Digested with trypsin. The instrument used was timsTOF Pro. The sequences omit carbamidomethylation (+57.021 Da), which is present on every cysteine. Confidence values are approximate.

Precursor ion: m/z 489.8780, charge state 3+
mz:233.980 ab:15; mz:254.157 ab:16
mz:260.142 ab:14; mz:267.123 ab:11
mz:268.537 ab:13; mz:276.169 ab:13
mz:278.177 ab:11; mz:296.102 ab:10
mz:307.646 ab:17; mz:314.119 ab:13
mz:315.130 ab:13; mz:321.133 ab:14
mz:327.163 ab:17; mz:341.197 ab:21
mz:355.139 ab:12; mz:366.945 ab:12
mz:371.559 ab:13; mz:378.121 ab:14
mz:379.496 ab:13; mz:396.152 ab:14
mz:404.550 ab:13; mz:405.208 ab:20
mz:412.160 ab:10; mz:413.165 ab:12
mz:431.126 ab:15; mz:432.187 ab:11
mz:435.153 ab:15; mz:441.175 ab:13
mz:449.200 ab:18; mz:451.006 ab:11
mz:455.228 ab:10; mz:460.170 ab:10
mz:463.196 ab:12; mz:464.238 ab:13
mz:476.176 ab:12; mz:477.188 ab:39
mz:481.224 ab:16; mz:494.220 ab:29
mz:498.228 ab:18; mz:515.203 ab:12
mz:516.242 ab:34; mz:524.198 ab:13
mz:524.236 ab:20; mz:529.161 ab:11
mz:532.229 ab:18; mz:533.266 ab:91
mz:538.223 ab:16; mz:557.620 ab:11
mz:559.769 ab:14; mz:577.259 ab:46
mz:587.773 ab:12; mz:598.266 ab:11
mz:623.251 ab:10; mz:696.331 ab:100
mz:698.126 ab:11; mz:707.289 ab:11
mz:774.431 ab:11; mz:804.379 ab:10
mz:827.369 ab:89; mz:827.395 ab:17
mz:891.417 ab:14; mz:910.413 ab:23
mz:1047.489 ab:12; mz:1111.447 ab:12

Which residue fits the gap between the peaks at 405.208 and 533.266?
A residue mass of 128.059, that of glutamine (Q), matches the observed gap of 128.058.

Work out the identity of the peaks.
276.17 -> y2 +TR | 405.21 -> y3 +E | 533.27 -> y4 +Q | 696.33 -> y5 +Y | 827.37 -> y6 +M | 1111.45 -> y8 +HM[+15.9949] | 494.22 -> b4 | 321.13 -> b5 2+ +M[+15.9949] | 516.24 -> y4-NH3 | 910.41 -> y7-CH4SO | 623.25 -> b5-H2O | 481.22 -> int PVHM[+15.9949]

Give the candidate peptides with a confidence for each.
CPVHM[+15.9949]MYQETR
Confidence: firm
Runners-up: nothing close

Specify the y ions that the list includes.
y2, y3, y4, y5, y6 and y8.

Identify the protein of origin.
Antithrombin-III (serpinc1, A0A8D0D527, Sander lucioperca), residues 262 to 272.

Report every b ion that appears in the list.
b4 and b5.